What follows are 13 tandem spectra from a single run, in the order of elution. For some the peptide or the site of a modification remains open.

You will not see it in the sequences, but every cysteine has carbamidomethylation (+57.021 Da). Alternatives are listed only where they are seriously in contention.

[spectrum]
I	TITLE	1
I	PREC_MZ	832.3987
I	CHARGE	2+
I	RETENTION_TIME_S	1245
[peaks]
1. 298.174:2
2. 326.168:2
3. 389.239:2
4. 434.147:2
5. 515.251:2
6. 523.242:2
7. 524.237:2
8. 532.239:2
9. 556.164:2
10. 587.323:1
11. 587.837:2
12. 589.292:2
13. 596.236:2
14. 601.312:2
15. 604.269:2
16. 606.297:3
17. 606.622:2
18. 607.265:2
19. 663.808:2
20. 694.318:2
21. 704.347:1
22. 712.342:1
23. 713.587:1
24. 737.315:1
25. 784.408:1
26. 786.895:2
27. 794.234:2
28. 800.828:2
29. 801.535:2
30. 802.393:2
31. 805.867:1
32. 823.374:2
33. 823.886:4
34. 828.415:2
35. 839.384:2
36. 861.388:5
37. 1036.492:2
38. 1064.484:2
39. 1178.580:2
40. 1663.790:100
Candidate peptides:
1. SLRQCSETTPDLEK - uncertain
Assigned peaks: 389.239 = y(3)+, 523.242 = b(9)-H2O++, 532.239 = b(9)++, 601.312 = y(5)+, 823.886 = prec-NH3++, 861.388 = b(7)+, 1663.790 = prec+

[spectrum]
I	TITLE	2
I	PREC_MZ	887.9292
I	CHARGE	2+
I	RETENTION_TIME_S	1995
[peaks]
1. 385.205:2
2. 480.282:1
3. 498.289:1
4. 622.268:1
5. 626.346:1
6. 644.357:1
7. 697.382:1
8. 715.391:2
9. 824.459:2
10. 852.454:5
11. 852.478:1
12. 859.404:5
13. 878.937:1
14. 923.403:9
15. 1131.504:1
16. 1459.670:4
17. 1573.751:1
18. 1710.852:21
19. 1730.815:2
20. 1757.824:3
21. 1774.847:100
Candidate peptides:
1. TTLSLQAHPGSM[Oxidation]CSIR - probable
Modifications: oxidation on M12; Theoretical neutral mass: 1773.8502 Da; Precursor mass error: -3.6 ppm; Source protein: Alpha-2-macroglobulin-like (LOC116038854, A0A8C9Y2E2)
Assigned peaks: 385.205 = b(4)-H2O+, 498.289 = b(5)-H2O+, 626.346 = b(6)-H2O+, 644.357 = b(6)+, 697.382 = b(7)-H2O+, 715.391 = b(7)+, 824.459 = a(8)+, 852.454 = b(8)+, 859.404 = y(8)-CH4SO+, 923.403 = y(8)+, 1131.504 = y(10)+, 1459.670 = y(13)+, 1774.847 = prec+

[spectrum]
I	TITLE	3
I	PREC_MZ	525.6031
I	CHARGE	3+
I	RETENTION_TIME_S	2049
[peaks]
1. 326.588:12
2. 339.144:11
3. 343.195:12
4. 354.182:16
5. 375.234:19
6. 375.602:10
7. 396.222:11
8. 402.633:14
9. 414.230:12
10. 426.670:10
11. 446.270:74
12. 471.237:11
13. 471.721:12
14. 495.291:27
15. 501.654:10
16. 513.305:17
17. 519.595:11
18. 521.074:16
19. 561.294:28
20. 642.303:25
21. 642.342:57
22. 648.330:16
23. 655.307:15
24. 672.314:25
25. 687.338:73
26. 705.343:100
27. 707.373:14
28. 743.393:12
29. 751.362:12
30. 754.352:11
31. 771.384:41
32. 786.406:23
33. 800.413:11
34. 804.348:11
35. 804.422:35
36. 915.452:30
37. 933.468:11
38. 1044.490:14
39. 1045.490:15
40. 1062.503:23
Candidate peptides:
1. VADKVEEVGSDALSR - secure
Modifications: none; Theoretical neutral mass: 1573.7948 Da; Precursor mass error: -4.6 ppm; Source protein: Hemoglobin embryonic subunit alpha-like (LOC116059739, A0A8C9X054)
Assigned peaks: 343.195 = internal DKV, 375.234 = y(3)+, 396.222 = b(4)-H2O+, 414.230 = b(4)+, 446.270 = y(4)+, 495.291 = b(5)-H2O+, 513.305 = b(5)+, 519.595 = prec-H2O+++, 561.294 = y(5)+, 642.342 = b(6)+, 648.330 = y(6)+, 687.338 = y(7)-H2O+, 705.343 = y(7)+, 743.393 = a(7)+, 754.352 = b(7)-NH3+, 771.384 = b(7)+, 786.406 = y(8)-H2O+, 804.422 = y(8)+, 915.452 = y(9)-H2O+, 933.468 = y(9)+, 1044.490 = y(10)-H2O+, 1045.490 = y(10)-NH3+, 1062.503 = y(10)+

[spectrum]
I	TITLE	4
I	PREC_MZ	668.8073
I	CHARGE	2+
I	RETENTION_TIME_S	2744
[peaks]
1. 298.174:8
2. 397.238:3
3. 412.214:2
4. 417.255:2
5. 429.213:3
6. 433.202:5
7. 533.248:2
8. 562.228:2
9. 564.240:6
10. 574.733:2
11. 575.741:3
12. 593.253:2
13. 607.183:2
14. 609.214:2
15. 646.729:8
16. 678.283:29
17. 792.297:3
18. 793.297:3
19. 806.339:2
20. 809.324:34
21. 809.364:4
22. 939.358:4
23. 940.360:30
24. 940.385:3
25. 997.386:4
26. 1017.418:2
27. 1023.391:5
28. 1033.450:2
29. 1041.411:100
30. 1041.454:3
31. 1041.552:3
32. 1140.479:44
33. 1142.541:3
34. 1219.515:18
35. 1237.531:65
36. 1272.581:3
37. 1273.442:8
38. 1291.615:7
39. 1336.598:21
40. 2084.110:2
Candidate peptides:
1. VPVTMMNMEER - secure
Modifications: none; Theoretical neutral mass: 1335.5985 Da; Precursor mass error: +1.1 ppm; Source protein: Thyroxine-binding globulin (LOC116062600, A0A8D0A8G9)
Assigned peaks: 298.174 = internal PVT, 429.213 = internal PVTM, 433.202 = y(3)+, 562.228 = y(9)-NH3++, 564.240 = y(4)+, 678.283 = y(5)+, 792.297 = y(6)-NH3+, 793.297 = y(6)-NH3+ isotope, 809.324 = y(6)+, 940.360 = y(7)+, 1023.391 = y(8)-H2O+, 1033.450 = b(9)+, 1041.411 = y(8)+, 1140.479 = y(9)+, 1219.515 = y(10)-H2O+, 1237.531 = y(10)+, 1336.598 = prec+

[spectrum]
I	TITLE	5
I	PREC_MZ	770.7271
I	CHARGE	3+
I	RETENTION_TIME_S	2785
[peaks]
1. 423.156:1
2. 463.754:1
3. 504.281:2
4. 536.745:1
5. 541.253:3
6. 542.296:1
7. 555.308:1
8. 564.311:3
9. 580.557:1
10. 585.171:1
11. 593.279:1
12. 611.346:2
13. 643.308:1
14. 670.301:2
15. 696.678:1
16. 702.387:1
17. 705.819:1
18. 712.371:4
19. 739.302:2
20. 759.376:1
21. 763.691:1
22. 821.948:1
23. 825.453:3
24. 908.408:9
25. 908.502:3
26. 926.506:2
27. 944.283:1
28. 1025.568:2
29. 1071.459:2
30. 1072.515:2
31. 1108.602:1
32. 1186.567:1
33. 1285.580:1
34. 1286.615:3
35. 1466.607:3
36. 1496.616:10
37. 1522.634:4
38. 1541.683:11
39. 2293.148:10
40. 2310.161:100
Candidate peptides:
1. RPAVSNSLTVTLYHTESGSYK - probable
Modifications: none; Theoretical neutral mass: 2309.1652 Da; Precursor mass error: -2.5 ppm; Source protein: Uncharacterized LOC116054692 (LOC116054692, A0A8C9Y2M6)
Assigned peaks: 463.754 = b(9)++, 504.281 = b(10)-H2O++, 541.253 = y(5)+, 611.346 = b(12)-H2O++, 643.308 = y(11)++, 670.301 = y(6)+, 712.371 = b(7)+, 825.453 = b(8)+, 908.408 = y(8)+, 908.502 = b(9)-H2O+, 926.506 = b(9)+, 1025.568 = b(10)+, 1071.459 = y(9)+, 1108.602 = b(11)-H2O+, 2310.161 = prec+

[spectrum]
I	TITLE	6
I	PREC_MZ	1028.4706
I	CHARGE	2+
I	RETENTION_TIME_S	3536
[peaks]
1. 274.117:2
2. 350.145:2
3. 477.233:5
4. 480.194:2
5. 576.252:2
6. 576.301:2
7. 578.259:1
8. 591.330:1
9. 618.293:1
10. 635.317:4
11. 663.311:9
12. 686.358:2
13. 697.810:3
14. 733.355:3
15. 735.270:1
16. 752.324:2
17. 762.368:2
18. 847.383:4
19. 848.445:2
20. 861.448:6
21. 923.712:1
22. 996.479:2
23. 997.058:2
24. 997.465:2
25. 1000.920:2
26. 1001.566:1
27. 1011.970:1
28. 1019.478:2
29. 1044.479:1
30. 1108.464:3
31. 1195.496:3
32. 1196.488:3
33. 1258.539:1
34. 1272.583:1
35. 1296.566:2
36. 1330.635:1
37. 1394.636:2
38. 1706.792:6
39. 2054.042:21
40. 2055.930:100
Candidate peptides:
1. WYELAVVSTCPHYM[Oxidation]QR - probable
Modifications: oxidation on M14; Theoretical neutral mass: 2054.9343 Da; Precursor mass error: -3.7 ppm; Source protein: Protein AMBP-like (LOC116035164, A0A8C9X631)
Assigned peaks: 350.145 = b(2)+, 635.317 = a(5)+, 663.311 = b(5)+, 847.383 = y(6)+, 861.448 = b(7)+, 1108.464 = y(8)+, 1195.496 = y(9)+, 1706.792 = y(14)+, 2055.930 = prec+

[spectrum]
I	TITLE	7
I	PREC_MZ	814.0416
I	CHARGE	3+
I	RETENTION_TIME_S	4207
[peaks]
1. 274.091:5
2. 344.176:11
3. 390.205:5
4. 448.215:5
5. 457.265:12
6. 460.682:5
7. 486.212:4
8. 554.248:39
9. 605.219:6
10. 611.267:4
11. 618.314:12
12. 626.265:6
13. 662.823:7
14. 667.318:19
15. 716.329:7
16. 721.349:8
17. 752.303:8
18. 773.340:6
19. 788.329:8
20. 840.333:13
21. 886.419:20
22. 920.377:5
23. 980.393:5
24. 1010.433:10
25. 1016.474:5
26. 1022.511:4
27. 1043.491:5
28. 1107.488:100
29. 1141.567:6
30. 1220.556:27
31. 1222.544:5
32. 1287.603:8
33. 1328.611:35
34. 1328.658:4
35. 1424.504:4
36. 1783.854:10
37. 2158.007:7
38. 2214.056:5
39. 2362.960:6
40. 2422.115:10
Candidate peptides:
1. M[Oxidation]HGINGFLYGNLPGLSM[Oxidation]CQGNK - probable
Modifications: oxidation on M1 and oxidation on M17; Theoretical neutral mass: 2439.1134 Da; Precursor mass error: -4.3 ppm; Source protein: Hephaestin (cp, A0A8C9YR00)
Assigned peaks: 448.215 = internal LYGN, 554.248 = y(10)++, 626.265 = b(6)+, 667.318 = b(12)++, 773.340 = b(7)+, 840.333 = y(7)+, 886.419 = b(8)+, 1010.433 = y(9)+, 1043.491 = y(10)-CH4SO+, 1107.488 = y(10)+, 1220.556 = b(11)+

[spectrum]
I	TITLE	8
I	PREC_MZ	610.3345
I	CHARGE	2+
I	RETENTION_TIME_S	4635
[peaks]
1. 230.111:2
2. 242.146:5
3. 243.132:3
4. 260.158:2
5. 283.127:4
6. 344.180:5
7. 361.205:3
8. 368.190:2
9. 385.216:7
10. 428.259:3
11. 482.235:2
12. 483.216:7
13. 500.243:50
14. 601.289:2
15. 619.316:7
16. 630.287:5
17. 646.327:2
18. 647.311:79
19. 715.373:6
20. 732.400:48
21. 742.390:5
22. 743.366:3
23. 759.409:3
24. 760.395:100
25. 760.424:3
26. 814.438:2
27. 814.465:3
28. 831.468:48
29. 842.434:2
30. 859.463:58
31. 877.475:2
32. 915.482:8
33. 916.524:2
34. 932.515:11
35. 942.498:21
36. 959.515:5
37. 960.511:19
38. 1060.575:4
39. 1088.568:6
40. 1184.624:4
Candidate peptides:
1. RLDDFIVTQL - secure
Modifications: none; Theoretical neutral mass: 1218.6608 Da; Precursor mass error: -5.2 ppm
Assigned peaks: 230.111 = internal TQ, 243.132 = y(2)-NH3+, 260.158 = y(2)+, 344.180 = y(3)-NH3+, 361.205 = y(3)+, 368.190 = b(3)-NH3+, 385.216 = b(3)+, 482.235 = b(4)-H2O+, 483.216 = b(4)-NH3+, 500.243 = b(4)+, 619.316 = a(5)+, 630.287 = b(5)-NH3+, 647.311 = b(5)+, 732.400 = a(6)+, 742.390 = b(6)-H2O+, 743.366 = b(6)-NH3+, 760.395 = b(6)+, 831.468 = a(7)+, 842.434 = b(7)-NH3+, 859.463 = b(7)+, 932.515 = a(8)+, 942.498 = b(8)-H2O+, 960.511 = b(8)+, 1060.575 = a(9)+, 1088.568 = b(9)+

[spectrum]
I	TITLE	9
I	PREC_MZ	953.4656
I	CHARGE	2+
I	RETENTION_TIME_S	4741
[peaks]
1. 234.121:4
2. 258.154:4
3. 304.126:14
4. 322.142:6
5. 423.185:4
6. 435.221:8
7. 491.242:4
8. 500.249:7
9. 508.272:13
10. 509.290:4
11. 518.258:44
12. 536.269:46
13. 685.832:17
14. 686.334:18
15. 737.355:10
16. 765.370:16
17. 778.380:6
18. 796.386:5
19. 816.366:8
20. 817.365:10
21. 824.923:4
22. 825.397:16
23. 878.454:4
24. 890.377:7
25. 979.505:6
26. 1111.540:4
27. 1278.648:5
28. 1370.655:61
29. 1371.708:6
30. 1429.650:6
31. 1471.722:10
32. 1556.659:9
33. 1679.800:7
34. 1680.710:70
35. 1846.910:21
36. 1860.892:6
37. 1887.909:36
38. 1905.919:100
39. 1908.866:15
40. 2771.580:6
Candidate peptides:
1. YGTLTPYWVETDYIGK - probable
Modifications: none; Theoretical neutral mass: 1904.9196 Da; Precursor mass error: -1.6 ppm
Assigned peaks: 304.126 = b(3)-H2O+, 322.142 = b(3)+, 435.221 = b(4)+, 508.272 = a(5)+, 518.258 = b(5)-H2O+, 536.269 = b(5)+, 685.832 = y(11)++, 686.334 = y(11)++ isotope, 778.380 = b(7)-H2O+, 796.386 = b(7)+, 825.397 = y(7)+, 1370.655 = y(11)+, 1471.722 = y(12)+, 1905.919 = prec+

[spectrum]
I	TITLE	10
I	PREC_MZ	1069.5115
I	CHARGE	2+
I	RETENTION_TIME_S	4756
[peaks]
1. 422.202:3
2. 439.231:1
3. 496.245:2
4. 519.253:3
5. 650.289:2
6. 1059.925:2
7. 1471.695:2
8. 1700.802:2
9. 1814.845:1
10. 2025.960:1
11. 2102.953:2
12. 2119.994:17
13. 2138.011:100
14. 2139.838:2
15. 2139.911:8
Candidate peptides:
1. QPVNPMPDSSLTFLDSAYR - uncertain
Assigned peaks: 422.202 = b(4)-NH3+, 439.231 = b(4)+, 496.245 = y(4)+, 519.253 = b(5)-NH3+, 650.289 = b(6)-NH3+, 1471.695 = y(13)+, 2138.011 = prec+

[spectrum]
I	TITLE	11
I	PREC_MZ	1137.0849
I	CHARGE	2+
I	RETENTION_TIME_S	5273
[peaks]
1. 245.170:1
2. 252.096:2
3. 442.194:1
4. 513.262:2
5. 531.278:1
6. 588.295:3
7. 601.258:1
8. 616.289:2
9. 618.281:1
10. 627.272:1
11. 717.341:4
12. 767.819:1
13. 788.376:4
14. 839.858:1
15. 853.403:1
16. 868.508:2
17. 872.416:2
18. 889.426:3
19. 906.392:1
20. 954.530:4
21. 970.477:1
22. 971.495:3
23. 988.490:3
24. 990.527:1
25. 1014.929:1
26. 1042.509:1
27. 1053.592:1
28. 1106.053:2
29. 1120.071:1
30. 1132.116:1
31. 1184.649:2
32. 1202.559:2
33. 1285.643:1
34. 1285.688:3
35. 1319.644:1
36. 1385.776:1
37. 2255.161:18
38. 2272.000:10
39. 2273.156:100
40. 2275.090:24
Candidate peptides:
1. VTATGTGEATVTMVSLYYALPK - probable
Modifications: none; Theoretical neutral mass: 2272.1661 Da; Precursor mass error: -4.8 ppm; Source protein: Uncharacterized protein (LOC116042790, A0A8C9WZR1)
Assigned peaks: 513.262 = b(6)-H2O+, 531.278 = b(6)+, 588.295 = b(7)+, 717.341 = b(8)+, 788.376 = b(9)+, 889.426 = b(10)+, 954.530 = y(8)+, 970.477 = b(11)-H2O+, 988.490 = b(11)+, 1053.592 = y(9)+, 1184.649 = y(10)+, 1202.559 = b(13)-H2O+, 1285.688 = y(11)+, 1319.644 = b(14)+

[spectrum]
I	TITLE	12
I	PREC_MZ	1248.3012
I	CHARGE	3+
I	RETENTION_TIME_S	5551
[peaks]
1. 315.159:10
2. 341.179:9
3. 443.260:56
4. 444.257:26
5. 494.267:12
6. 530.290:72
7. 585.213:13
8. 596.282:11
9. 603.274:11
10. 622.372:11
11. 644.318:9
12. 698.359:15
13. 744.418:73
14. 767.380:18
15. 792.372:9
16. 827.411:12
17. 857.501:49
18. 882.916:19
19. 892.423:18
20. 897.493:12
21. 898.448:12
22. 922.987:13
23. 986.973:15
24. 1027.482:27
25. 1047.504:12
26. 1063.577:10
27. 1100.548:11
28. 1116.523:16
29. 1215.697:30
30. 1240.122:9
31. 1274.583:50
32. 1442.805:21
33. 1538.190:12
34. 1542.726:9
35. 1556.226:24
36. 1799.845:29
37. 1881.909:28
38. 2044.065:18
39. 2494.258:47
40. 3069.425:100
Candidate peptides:
1. WVQGNIEAFGGDPQTVTVAGDSAGGISASILTLSPQAK - probable
Modifications: none; Theoretical neutral mass: 3741.8850 Da; Precursor mass error: -0.9 ppm; Source protein: Carboxylic ester hydrolase (ces3, A0A8C9ZGY3)
Assigned peaks: 443.260 = y(4)+, 530.290 = y(5)+, 698.359 = b(6)+, 744.418 = y(7)+, 827.411 = b(7)+, 857.501 = y(8)+, 898.448 = b(8)+, 1027.482 = b(9)-H2O+, 1063.577 = y(23)-NH3++, 1215.697 = y(12)+, 1274.583 = b(12)+, 1442.805 = y(15)+, 1881.909 = b(18)-H2O+, 2044.065 = y(22)+

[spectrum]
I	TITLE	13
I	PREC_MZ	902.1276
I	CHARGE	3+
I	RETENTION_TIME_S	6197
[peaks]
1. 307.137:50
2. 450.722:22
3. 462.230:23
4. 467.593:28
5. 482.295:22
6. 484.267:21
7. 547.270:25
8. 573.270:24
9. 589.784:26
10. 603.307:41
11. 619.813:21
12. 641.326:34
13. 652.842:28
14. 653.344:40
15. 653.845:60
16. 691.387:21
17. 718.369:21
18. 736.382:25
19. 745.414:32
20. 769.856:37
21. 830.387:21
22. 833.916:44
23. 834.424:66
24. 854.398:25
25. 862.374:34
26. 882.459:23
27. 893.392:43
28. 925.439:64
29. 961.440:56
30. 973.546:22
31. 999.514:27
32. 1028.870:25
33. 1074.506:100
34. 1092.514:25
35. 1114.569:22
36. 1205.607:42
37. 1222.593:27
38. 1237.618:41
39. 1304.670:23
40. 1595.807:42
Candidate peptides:
1. VGGGYGSTQATIIVYQAIAEYWASAK - probable
Modifications: none; Theoretical neutral mass: 2703.3544 Da; Precursor mass error: +2.4 ppm; Source protein: Complement C3-like (LOC116042833, A0A8C9WYS2)
Assigned peaks: 462.230 = internal VYQA, 854.398 = y(7)+, 925.439 = y(8)+, 961.440 = b(11)-H2O+, 1074.506 = b(12)-H2O+, 1092.514 = b(12)+, 1205.607 = b(13)+, 1237.618 = y(11)+, 1304.670 = b(14)+, 1595.807 = b(16)+

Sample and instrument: The digesting enzyme was trypsin. Tandem mass spectra were obtained on timsTOF Pro.